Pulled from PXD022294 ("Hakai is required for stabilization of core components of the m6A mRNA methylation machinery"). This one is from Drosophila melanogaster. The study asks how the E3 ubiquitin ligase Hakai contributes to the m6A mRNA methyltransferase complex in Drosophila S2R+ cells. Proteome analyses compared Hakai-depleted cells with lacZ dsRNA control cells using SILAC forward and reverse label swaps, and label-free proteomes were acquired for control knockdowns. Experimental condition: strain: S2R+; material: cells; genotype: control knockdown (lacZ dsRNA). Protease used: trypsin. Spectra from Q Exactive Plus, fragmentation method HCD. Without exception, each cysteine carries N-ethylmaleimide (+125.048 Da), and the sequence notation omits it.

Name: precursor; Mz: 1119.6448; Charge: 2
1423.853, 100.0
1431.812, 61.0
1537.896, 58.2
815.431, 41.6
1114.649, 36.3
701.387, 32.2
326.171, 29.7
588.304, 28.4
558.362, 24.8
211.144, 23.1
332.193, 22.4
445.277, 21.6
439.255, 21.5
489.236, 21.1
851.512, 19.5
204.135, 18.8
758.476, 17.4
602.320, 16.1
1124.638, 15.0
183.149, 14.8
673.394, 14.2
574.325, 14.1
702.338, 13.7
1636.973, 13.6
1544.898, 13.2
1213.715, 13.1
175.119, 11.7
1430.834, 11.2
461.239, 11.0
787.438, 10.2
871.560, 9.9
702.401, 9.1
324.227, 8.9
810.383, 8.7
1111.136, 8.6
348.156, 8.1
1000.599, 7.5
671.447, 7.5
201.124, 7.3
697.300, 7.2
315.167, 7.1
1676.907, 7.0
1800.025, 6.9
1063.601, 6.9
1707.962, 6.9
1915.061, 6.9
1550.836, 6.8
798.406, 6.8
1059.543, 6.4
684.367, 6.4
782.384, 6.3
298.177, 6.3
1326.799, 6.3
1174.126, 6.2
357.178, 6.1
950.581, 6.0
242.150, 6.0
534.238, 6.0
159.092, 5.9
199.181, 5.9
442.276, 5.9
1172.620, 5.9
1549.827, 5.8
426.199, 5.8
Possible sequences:
1. LPLDYVNPLVNELSILLQGK (prob. 0.99)
Modifications: none
Elemental formula: C104H172N24O30
Source protein: RE25260p (CG2396, Q8SXT6)
Residues: 462-481
Order taken from the database: L1-P2, G19-K20
Fragment ions:
1423.853, 100.0 [y13]
1431.812, 61.0 [?]
1537.896, 58.2 [y14]
815.431, 41.6 [b7]
1114.649, 36.3 [y10]
701.387, 32.2 [b6]
326.171, 29.7 [internal PLD]
588.304, 28.4 [internal PLDYV]
558.362, 24.8 [y5]
211.144, 23.1 [b2]
332.193, 22.4 [y3]
445.277, 21.6 [y4]
439.255, 21.5 [b4]
489.236, 21.1 [internal PLDY]
851.512, 19.5 [?]
204.135, 18.8 [y2]
758.476, 17.4 [y7]
602.320, 16.1 [b5]
1124.638, 15.0 [b10]
183.149, 14.8 [a2]
673.394, 14.2 [a6]
574.325, 14.1 [a5]
702.338, 13.7 [?]
1636.973, 13.6 [y15]
1544.898, 13.2 [?]
1213.715, 13.1 [y11]
175.119, 11.7 [?]
1430.834, 11.2 [?]
461.239, 11.0 [?]
787.438, 10.2 [a7]
871.560, 9.9 [y8]
702.401, 9.1 [?]
324.227, 8.9 [b3]
810.383, 8.7 [?]
1111.136, 8.6 [parent-NH3(2+)]
348.156, 8.1 [?]
1000.599, 7.5 [y9]
671.447, 7.5 [y6]
201.124, 7.3 [internal LS]
697.300, 7.2 [?]
315.167, 7.1 [y3-NH3]
1676.907, 7.0 [?]
1800.025, 6.9 [y16]
1063.601, 6.9 [?]
1707.962, 6.9 [?]
1915.061, 6.9 [y17]
1550.836, 6.8 [b14-H2O M+1]
798.406, 6.8 [b7-NH3]
1059.543, 6.4 [?]
684.367, 6.4 [?]
782.384, 6.3 [?]
298.177, 6.3 [?]
1326.799, 6.3 [y12]
1174.126, 6.2 [?]
357.178, 6.1 [internal NEL]
950.581, 6.0 [?]
242.150, 6.0 [internal LQ]
534.238, 6.0 [?]
159.092, 5.9 [?]
199.181, 5.9 [?]
442.276, 5.9 [?]
1172.620, 5.9 [?]
1549.827, 5.8 [b14-H2O]
426.199, 5.8 [?]
Apparently also in the isolation window: FAEWYLPTFSQGVLEVLLK (2+, m/z 1120.61): b3 348.156, b4 534.238, b5 697.300, b6 810.383, y13 1430.834